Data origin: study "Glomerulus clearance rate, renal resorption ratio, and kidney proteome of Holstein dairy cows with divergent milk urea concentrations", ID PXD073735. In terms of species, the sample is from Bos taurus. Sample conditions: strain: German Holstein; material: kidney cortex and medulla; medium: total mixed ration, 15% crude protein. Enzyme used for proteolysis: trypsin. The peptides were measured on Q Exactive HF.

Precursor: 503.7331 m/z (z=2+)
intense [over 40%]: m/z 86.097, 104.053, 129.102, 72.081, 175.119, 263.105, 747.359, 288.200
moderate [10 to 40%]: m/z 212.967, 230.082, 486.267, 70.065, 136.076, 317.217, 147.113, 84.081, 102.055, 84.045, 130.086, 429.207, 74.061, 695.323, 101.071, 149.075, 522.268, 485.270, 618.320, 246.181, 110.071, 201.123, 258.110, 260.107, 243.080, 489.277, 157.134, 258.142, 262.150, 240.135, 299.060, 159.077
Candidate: MQEELNSR
ID confidence: almost certain
Molecular formula: C39H67N13O16S
Error: -3.3 ppm
Explained intensity: 38%
Bonds covered: 5 of 7
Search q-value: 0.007
Source protein: Microtubule actin crosslinking factor 1 (MACF1, A0AAA9T0L5)
Taxon: Bos taurus
Ions assigned: 84.045 imm E-H2O | 86.097 imm L/I | 101.071 imm Q | 102.055 imm E | 104.053 imm M | 175.119 y1 | 243.080 b2-NH3 | 260.107 b2 | 262.150 y2 | 429.207 y7-H2O++ | 489.277 y4 | 618.320 y5 | 747.359 y6